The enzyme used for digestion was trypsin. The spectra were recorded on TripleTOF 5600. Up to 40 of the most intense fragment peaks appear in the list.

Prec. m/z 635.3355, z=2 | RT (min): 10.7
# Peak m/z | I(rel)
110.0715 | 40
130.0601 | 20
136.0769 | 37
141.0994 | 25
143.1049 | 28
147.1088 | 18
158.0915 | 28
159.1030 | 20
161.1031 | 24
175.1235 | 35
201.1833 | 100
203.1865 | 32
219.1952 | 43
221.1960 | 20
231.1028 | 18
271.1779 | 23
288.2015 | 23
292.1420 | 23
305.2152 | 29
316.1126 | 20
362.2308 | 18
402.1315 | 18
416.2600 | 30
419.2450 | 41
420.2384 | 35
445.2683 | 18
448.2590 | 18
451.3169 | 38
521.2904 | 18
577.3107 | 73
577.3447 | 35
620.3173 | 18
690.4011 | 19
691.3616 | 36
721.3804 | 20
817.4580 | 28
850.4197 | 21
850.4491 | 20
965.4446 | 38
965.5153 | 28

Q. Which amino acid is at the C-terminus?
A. Arginine, symbol R.

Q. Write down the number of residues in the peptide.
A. It contains 9 residues.

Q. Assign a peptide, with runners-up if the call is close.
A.
1) [iTRAQ8plex]-DEAAYGALR (99%)

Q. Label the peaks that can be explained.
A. {"y2 +LR": 288.2015, "y4 +GA": 416.2600, "b1 +[iTRAQ8plex]-D": 420.2384, "b3 +EA": 620.3173, "b4 +A": 691.3616, "y1-NH3": 158.0915, "y2-NH3": 271.1779, "a2": 521.2904, "imm Y": 136.0769}

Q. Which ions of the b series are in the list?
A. b1, b3 and b4.

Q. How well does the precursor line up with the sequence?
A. The mass error is -8.1 ppm, as the calculated m/z is 635.3407.